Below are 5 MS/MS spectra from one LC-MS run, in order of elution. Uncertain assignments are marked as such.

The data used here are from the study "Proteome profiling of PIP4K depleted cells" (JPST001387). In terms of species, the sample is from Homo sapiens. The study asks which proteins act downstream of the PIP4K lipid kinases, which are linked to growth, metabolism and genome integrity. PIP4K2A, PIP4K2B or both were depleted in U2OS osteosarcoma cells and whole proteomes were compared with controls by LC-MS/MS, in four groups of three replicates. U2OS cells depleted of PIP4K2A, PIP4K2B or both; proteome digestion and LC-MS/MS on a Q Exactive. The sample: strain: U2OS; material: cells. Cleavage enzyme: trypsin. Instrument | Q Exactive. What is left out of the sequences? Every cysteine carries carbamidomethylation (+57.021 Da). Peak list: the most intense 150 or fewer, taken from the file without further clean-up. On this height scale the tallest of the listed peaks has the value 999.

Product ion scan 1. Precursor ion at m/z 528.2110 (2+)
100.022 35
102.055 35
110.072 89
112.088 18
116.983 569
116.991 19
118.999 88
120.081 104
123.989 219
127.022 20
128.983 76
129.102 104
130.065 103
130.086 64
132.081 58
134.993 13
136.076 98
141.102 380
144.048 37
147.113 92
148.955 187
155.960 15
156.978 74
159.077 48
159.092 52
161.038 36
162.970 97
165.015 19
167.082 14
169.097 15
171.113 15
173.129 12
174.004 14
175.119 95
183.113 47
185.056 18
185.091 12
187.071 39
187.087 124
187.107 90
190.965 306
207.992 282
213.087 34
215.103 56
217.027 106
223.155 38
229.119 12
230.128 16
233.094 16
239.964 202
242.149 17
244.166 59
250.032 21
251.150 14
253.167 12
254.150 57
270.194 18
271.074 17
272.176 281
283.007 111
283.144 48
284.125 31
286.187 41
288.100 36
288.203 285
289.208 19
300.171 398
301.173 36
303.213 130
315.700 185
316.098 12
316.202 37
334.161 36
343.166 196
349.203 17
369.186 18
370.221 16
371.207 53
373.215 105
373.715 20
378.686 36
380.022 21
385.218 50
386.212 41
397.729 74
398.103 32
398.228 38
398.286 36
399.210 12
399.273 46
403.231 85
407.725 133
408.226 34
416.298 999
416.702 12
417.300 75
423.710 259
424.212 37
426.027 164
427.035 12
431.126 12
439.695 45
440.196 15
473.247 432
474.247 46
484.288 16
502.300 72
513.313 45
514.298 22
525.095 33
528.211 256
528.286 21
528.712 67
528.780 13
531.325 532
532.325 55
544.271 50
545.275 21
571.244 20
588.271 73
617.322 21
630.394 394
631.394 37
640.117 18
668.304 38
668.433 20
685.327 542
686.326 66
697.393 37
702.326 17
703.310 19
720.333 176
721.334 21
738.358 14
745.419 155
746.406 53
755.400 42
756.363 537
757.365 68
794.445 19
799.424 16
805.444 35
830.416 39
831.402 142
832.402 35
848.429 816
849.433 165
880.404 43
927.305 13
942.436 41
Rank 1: unidentified

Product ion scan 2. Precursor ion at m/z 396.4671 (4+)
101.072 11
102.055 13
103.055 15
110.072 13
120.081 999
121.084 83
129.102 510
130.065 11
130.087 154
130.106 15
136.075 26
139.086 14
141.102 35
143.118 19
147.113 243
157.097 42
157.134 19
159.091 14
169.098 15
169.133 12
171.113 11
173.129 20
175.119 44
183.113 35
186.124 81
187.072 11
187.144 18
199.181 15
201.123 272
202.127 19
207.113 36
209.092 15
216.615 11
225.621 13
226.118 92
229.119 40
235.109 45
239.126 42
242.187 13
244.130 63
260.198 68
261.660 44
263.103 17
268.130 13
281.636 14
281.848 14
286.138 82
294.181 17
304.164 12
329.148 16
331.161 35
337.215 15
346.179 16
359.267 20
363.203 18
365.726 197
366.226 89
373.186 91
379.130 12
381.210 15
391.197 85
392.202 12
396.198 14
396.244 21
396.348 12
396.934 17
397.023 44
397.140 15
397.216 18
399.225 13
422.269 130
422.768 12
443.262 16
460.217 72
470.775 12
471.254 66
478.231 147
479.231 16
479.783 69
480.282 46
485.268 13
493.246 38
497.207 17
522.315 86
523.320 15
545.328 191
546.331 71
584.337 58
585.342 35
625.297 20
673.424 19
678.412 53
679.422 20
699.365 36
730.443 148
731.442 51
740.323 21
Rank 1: DKFSFDLGKGEVIK
Certainty: 0.99
Alternative assignments: none close
Formula: C73H115N17O22
Order taken from the database: D1-K2, G10-E11
Ion assignments: Imm-F (120.081); y1-H2O (129.102); DL-CO internal (201.123); y1 (147.113); y7 2+ (365.726); y5 (545.328); y1-NH3 (130.087); y7 (730.443); b4 (478.231); y8 2+ (422.269); b2-H2O (226.118); b3-H2O (373.186); y7 2+ iso1 (366.226); b3 (391.197); Imm-F iso1 (121.084); DLG internal (286.138); GK internal (186.124); b4-H2O (460.217); y5 iso1 (546.331); y9 2+ (479.783); y2 (260.198); b2 (244.130); y7 iso1 (731.442); y9 2+ iso1 (480.282); FS internal (235.109); DL internal (229.119); FS-CO internal (207.113); b6 (740.323); b5 (625.297); y3 (359.267); DL-CO internal iso1 (202.127); y6 (673.424); LG-CO internal (143.118); a3 (363.203); FD internal (263.103); b4 iso1 (479.231); y6 2+ (337.215); y1-H2O iso1 (130.106); y8 3+ (281.848); y2-H2O (242.187); GEVI internal (399.225); Imm-E (102.055); y9-H2O 2+ (470.775); b3 iso1 (392.202); y8 2+ iso1 (422.768); GE internal (187.072); LG internal (171.113)

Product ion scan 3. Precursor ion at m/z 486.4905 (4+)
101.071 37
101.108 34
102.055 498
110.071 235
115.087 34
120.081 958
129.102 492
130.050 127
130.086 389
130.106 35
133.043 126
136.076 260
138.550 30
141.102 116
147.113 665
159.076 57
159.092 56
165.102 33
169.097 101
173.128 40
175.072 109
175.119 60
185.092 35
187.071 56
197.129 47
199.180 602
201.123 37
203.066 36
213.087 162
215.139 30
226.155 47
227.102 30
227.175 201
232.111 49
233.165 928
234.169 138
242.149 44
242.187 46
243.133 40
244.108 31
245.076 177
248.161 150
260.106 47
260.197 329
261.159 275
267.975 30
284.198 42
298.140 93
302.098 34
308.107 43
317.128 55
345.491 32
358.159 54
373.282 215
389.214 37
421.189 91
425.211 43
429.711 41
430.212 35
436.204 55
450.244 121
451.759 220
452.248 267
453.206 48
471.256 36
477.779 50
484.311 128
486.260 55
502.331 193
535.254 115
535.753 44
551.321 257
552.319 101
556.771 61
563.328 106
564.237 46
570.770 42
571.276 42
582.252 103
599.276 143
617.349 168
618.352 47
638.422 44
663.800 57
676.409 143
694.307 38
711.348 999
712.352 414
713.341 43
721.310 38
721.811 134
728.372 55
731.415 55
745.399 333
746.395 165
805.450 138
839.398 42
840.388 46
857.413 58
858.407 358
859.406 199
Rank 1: DSLHEKFPDAGEDELLK
Certainty: 0.99
Alternative assignments: none close
Formula: C85H131N21O31
Order taken from the database: D1-S2, L3-H4, K6-F7, P8-D9
Ion assignments: Imm-F (120.081); y1 (147.113); Imm-E (102.055); y1-H2O (129.102); y1-NH3 (130.086); y2 (260.197); Imm-H (110.071); y3 (373.282); y4 (502.331); y5 (617.349); b11 2+ (599.276); y4-H2O (484.311); b9 2+ (535.254); a2 (175.072); b5 (582.252); b3-H2O (298.140); b7 (857.413); b12 2+ (663.800); y6-H2O (728.372); DEL internal (358.159); b4 (453.206); y5 iso1 (618.352); y2-H2O (242.187); b7-NH3 (840.388); b5-H2O (564.237); b9 2+ iso1 (535.753); a4 (425.211); b10 2+ iso1 (571.276); b10 2+ (570.770); b7-H2O (839.398); b13 2+ (721.310); b2 (203.066); y1-H2O iso1 (130.106); Imm-K (101.108); GED internal (302.098)

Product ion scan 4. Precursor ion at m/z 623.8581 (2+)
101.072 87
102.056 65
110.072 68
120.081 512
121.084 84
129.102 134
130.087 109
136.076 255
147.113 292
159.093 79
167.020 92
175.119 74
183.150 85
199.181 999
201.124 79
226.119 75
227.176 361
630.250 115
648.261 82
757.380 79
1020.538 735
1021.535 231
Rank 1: no peptide assigned

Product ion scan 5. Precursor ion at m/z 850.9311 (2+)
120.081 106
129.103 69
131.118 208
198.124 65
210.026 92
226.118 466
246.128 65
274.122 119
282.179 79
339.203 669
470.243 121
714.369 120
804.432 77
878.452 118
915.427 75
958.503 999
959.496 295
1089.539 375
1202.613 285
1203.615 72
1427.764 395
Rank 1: LCPQLMPMLEEALR
Certainty: 0.90
Alternative assignments: none close
Formula: C73H125N19O21S3
Order taken from the database: L1-C2, P3-Q4, P7-R14
Ion assignments: y8 (958.503); PQL internal (339.203); PQ internal (226.118); y9 (1089.539); y10 (1202.613); PQLM internal (470.243); y12 2+ (714.369); b2 (274.122); y10 iso1 (1203.615); PQ-CO internal (198.124); a2 (246.128)